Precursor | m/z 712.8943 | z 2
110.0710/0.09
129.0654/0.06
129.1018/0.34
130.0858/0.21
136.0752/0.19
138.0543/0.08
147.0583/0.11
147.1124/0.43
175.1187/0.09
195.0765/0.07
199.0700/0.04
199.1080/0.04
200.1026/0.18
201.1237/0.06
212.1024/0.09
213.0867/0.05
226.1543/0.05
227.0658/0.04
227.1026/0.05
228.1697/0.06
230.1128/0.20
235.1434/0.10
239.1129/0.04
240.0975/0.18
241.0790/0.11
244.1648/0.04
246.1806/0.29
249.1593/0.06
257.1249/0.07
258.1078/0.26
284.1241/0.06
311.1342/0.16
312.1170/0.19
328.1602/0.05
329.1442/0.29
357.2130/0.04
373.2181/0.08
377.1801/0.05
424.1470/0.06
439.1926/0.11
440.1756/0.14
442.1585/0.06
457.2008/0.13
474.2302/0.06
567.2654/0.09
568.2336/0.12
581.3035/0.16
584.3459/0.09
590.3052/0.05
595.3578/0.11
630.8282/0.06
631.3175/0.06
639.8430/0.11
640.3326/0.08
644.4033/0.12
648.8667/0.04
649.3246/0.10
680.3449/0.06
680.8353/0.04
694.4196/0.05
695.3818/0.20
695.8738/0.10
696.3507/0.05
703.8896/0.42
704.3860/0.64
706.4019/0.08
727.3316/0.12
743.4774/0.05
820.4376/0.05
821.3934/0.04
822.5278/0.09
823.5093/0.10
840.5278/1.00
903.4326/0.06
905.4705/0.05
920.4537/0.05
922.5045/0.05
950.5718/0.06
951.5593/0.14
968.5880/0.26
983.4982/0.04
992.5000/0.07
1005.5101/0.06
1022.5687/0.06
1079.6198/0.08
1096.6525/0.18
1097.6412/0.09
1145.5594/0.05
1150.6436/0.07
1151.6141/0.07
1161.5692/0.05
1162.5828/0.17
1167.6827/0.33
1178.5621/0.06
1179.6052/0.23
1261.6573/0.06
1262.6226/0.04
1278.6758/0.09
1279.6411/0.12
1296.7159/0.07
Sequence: QEAQQPVRIEVK
Match confidence: high, 99%
PTMs: none | Precursor error: -3.0 ppm | Share of listed intensity explained: 70% | Bonds covered: 9 of 11 | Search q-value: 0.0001 | Observed mass: 1423.774 Da | Residues whose order the peaks leave open: R8-E10
Fragment annotation:
129.1018: y1-H2O
130.0858: y1-NH3
147.1124: y1
200.1026: AQ internal
228.1697: y2-H2O
230.1128: a2
240.0975: b2-H2O
241.0790: b2-NH3
246.1806: y2
257.1249: QQ internal
258.1078: b2
311.1342: b3-H2O
312.1170: b3-NH3
328.1602: AQQ internal
329.1442: b3
357.2130: y3-H2O
439.1926: b4-H2O
440.1756: b4-NH3
457.2008: b4
568.2336: b5-NH3
581.3035: b10-H2O++
584.3459: y10++
590.3052: b10++
595.3578: PVRIE internal
639.8430: b11++
644.4033: y5
648.8667: y11++
694.4196: PVRIEV internal
703.8896: precursor-H2O++
704.3860: precursor-NH3++
743.4774: y6
822.5278: y7-H2O
823.5093: y7-NH3
840.5278: y7
920.4537: b8-NH3
950.5718: y8-H2O
951.5593: y8-NH3
968.5880: y8
1079.6198: y9-NH3
1096.6525: y9
1150.6436: y10-NH3
1151.6141: a10
1162.5828: b10-NH3
1167.6827: y10
1179.6052: b10
1261.6573: b11-NH3
1278.6758: b11
1296.7159: y11

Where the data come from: The peptides come from proteins digested with trypsin. Acquisition details: instrument Orbitrap Exploris 480, fragmentation HCD.